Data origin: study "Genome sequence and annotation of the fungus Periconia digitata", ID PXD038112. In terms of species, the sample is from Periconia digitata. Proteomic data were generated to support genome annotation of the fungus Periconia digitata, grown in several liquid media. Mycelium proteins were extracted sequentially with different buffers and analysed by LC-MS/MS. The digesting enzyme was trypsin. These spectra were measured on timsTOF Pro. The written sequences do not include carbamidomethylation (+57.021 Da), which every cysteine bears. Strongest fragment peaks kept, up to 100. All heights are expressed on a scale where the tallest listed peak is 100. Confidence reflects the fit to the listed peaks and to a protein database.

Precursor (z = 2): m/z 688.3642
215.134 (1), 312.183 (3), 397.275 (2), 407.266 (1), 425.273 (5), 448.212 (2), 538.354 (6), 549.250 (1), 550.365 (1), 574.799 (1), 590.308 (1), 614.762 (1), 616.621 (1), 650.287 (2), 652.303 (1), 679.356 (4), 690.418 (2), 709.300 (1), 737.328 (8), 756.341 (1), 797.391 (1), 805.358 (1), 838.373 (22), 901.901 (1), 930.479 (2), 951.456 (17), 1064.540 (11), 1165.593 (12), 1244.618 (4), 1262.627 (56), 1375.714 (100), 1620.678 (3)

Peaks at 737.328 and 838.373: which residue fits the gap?
Observed difference: 101.045. Matching residue: threonine (T). Residue mass: 101.048.

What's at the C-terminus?
Lysine (K)

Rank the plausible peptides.
  IPTLITSTTDEGK, probability 99%

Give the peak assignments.
397.275 (a4) | 407.266 (b4-H2O) | 425.273 (b4) | 448.212 (y4) | 538.354 (b5) | 549.250 (y5) | 574.799 (y11-NH3++) | 650.287 (y6) | 679.356 (precursor-H2O++) | 737.328 (y7) | 838.373 (y8) | 951.456 (y9) | 1064.540 (y10) | 1165.593 (y11) | 1244.618 (y12-H2O) | 1262.627 (y12) | 1375.714 (precursor)

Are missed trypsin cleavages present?
No.